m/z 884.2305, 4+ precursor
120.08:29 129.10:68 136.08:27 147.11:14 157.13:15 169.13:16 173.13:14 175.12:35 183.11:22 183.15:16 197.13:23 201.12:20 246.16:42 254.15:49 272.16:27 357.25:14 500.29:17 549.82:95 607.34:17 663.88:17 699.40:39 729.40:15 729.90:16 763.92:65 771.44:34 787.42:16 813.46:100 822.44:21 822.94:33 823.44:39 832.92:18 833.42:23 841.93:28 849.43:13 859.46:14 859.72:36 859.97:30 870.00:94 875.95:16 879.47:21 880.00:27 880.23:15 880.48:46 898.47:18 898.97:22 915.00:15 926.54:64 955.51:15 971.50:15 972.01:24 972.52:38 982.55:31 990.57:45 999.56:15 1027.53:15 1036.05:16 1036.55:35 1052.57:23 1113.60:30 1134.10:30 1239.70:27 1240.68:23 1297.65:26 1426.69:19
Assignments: [(175.12, "y1"), (500.29, "y10++"), (549.82, "y11++"), (607.34, "y12++"), (663.88, "y13++"), (699.40, "y14++"), (763.92, "y15++"), (813.46, "y16++"), (870.00, "y17++"), (926.54, "y18++"), (990.57, "y19++"), (859.46, "y31++++"), (197.13, "b2"), (1297.65, "b11"), (1426.69, "b12"), (841.93, "b14++"), (898.47, "b15++"), (982.55, "y10-NH3"), (832.92, "b14-H2O++"), (169.13, "a2"), (254.15, "TLG-H2O internal"), (272.16, "TLG internal"), (120.08, "imm F"), (833.42, "b14-H2O++ 13C"), (859.72, "y31++++ 13C"), (859.97, "y31++++ 13C2"), (898.97, "b15++ 13C")]
Proposed sequence: VPLFIRPEDDDEKQLLVEAIDVPAGTATLGRR, probable, 90%
Calculated mass: 3532.8889 Da
Protein: Integrin beta-4 (ITGB4, P16144)
Protein positions: 946-977
Observed mass: 3532.893 Da
Residues the ladder does not order: L3-D11, P23-R31

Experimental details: The sample was prepared from Homo sapiens. Experimental condition: material: integrin adhesion complexes from keratinocytes; time: 72 h culture; extract: DTBP-crosslinked integrin adhesion complex isolation, in-gel trypsin digestion. The digest was prepared with trypsin. Run on Q Exactive HF.